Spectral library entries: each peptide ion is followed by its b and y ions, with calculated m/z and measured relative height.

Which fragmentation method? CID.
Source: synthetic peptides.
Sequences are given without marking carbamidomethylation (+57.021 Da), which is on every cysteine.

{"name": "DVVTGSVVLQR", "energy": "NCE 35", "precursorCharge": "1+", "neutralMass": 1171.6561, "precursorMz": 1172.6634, "peakList": [[416.2616, 10, "y3"], [515.3300, 20, "y4"], [559.2722, 20, "b6"], [614.3984, 20, "y5"], [658.3406, 30, "b7"], [701.4304, 10, "y6"], [757.4091, 30, "b8"], [758.4519, 50, "y7"], [859.4996, 20, "y8"], [870.4931, 10, "b9"], [958.5680, 30, "y9"], [1057.6365, 999, "y10"]]}

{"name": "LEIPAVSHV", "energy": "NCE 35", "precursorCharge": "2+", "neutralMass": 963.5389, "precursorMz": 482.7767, "peakList": [[243.1339, 589, "b2"], [305.1714, 40, "y6++"], [342.1772, 40, "y3"], [356.2180, 370, "b3"], [361.7134, 150, "y7++"], [424.2372, 50, "b8++"], [441.2456, 10, "y4"], [453.2708, 10, "b4"], [512.2827, 10, "y5"], [609.3355, 999, "y6"], [623.3763, 30, "b6"], [722.4196, 310, "y7"]]}

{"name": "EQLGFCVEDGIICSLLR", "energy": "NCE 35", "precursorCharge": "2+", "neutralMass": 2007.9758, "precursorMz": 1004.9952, "peakList": [[288.2030, 10, "y2"], [371.1925, 30, "b3"], [401.2871, 50, "y3"], [428.2140, 20, "b4"], [488.3191, 170, "y4"], [575.2824, 60, "b5"], [648.3497, 839, "y5"], [717.8576, 120, "y12++"], [735.3130, 70, "b6"], [761.4338, 999, "y6"], [791.3918, 20, "y13++"], [819.9025, 70, "y14++"], [834.3815, 100, "b7"], [874.5179, 110, "y7"], [876.4446, 579, "y15++"], [931.5394, 420, "y8"], [940.4739, 20, "y16++"], [963.4241, 150, "b8"], [1046.5663, 440, "y9"], [1078.4509, 110, "b9"], [1135.4724, 20, "b10"], [1175.6089, 659, "y10"], [1248.5565, 200, "b11"], [1274.6772, 300, "y11"], [1361.6406, 150, "b12"], [1434.7080, 509, "y12"], [1521.6713, 40, "b13"], [1581.7764, 70, "y13"], [1608.7032, 10, "b14"], [1638.7979, 160, "y14"], [1721.7874, 20, "b15"], [1751.8818, 40, "y15"], [1834.8713, 30, "b16"]]}

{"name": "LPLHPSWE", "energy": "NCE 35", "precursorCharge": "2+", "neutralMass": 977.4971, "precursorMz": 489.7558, "peakList": [[148.0604, 110, "y1"], [211.1441, 70, "b2"], [231.1472, 10, "b4++"], [324.2282, 10, "b3"], [328.1454, 10, "y5++"], [334.1397, 330, "y2"], [384.6874, 20, "y6++"], [416.2292, 320, "b7++"], [421.1718, 30, "y3"], [433.2138, 999, "y7++"], [461.2871, 879, "b4"], [518.2245, 949, "y4"], [558.3398, 30, "b5"], [645.3719, 240, "b6"], [655.2834, 80, "y5"], [768.3675, 230, "y6"], [831.4512, 599, "b7"], [865.4203, 320, "y7"]]}

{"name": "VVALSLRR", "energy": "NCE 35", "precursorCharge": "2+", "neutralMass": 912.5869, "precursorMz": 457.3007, "peakList": [[175.1190, 865, "y1"], [199.1441, 597, "b2"], [266.1717, 73, "y4++"], [270.1812, 487, "b3"], [322.7137, 219, "y5++"], [331.2201, 85, "y2"], [358.2323, 816, "y6++"], [370.2449, 49, "b7++"], [383.2653, 85, "b4"], [407.7665, 621, "y7++"], [444.3041, 207, "y3"], [470.2973, 73, "b5"], [531.3362, 426, "y4"], [583.3813, 37, "b6"], [644.4202, 183, "y5"], [715.4573, 487, "y6"], [739.4825, 999, "b7"], [814.5258, 24, "y7"]]}

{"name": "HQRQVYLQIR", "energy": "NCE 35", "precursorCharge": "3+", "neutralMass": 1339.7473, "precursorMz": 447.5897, "peakList": [[175.1190, 40, "y1"], [211.6166, 20, "b3++"], [266.1248, 20, "b2"], [275.6459, 50, "b4++"], [288.2030, 30, "y2"], [325.1801, 120, "b5++"], [346.7081, 10, "y5++"], [396.2423, 20, "y6++"], [406.7117, 140, "b6++"], [416.2616, 110, "y3"], [422.2259, 20, "b3"], [463.2538, 30, "b7++"], [527.2831, 80, "b8++"], [529.3456, 180, "y4"], [538.3222, 140, "y8++"], [550.2845, 20, "b4"], [583.8251, 30, "b9++"], [602.3515, 999, "y9++"], [649.3528, 20, "b5"], [692.4090, 140, "y5"], [791.4774, 20, "y6"], [812.4162, 10, "b6"], [919.5359, 10, "y7"]]}

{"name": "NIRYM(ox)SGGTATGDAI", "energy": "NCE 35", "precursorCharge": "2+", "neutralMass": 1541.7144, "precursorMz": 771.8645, "peakList": [[375.1874, 40, "y4"], [384.2354, 90, "b3"], [476.2351, 130, "y5"], [534.2505, 20, "b10++"], [547.2987, 130, "b4"], [584.7744, 50, "b11++"], [613.2852, 50, "b12++"], [648.3199, 50, "y7"], [658.3010, 70, "y13++"], [670.7986, 500, "b13++"], [694.3341, 180, "b5"], [705.3414, 30, "y8"], [706.3171, 999, "b14++"], [714.8430, 60, "y14++"], [781.3661, 60, "b6"], [838.3876, 60, "b7"], [849.3948, 110, "y10"], [895.4091, 50, "b8"], [996.4567, 190, "b9"], [1067.4939, 330, "b10"], [1159.4935, 120, "y12"], [1168.5415, 210, "b11"], [1225.5630, 30, "b12"], [1315.5947, 90, "y13"], [1340.5900, 30, "b13"]]}

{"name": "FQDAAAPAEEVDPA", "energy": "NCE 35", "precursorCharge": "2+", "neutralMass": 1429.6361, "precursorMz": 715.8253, "peakList": [[302.1347, 30, "y3"], [530.2457, 70, "y5"], [533.2354, 100, "b5"], [604.2725, 639, "b6"], [659.2883, 20, "y6"], [701.3253, 10, "b7"], [772.3624, 20, "b8"], [827.3781, 999, "y8"], [898.4153, 180, "y9"], [901.4050, 110, "b9"], [1129.5160, 60, "b11"], [1244.5430, 80, "b12"]]}

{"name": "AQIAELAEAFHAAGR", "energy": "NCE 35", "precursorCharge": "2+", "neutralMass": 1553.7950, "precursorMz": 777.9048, "peakList": [[232.1404, 30, "y2"], [303.1775, 80, "y3"], [313.1870, 70, "b3"], [374.2146, 200, "y4"], [384.2242, 130, "b4"], [465.2330, 10, "y9++"], [511.2736, 410, "y5"], [513.2667, 90, "b5"], [521.7751, 30, "y10++"], [586.2964, 50, "y11++"], [591.3011, 20, "b11++"], [621.8149, 260, "y12++"], [626.3508, 130, "b6"], [658.3420, 500, "y6"], [662.3383, 20, "b13++"], [678.3569, 460, "y13++"], [697.3879, 120, "b7"], [729.3791, 559, "y7"], [742.3862, 50, "y14++"], [826.4305, 110, "b8"], [858.4217, 659, "y8"], [897.4677, 140, "b9"], [929.4588, 999, "y9"], [1042.5428, 549, "y10"], [1044.5360, 110, "b10"], [1171.5854, 330, "y11"], [1181.5950, 170, "b11"], [1242.6226, 270, "y12"], [1252.6321, 130, "b12"], [1323.6692, 100, "b13"], [1355.7067, 120, "y13"], [1380.6907, 90, "b14"]]}

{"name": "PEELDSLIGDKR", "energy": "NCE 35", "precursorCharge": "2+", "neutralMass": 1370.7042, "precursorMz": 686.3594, "peakList": [[227.1026, 120, "b2"], [303.2139, 999, "y2"], [356.1452, 280, "b3"], [418.2408, 30, "y3"], [452.2484, 30, "y8++"], [469.2293, 210, "b4"], [475.2623, 370, "y4"], [508.7904, 40, "y9++"], [573.3117, 330, "y10++"], [584.2562, 669, "b5"], [588.3464, 350, "y5"], [599.3035, 10, "b11++"], [637.8329, 140, "y11++"], [671.2883, 90, "b6"], [701.4304, 110, "y6"], [784.3723, 160, "b7"], [788.4625, 849, "y7"], [897.4564, 170, "b8"], [903.4894, 490, "y8"], [954.4778, 50, "b9"], [1016.5735, 290, "y9"], [1069.5048, 699, "b10"], [1145.6161, 220, "y10"], [1197.5997, 70, "b11"], [1274.6587, 40, "y11"]]}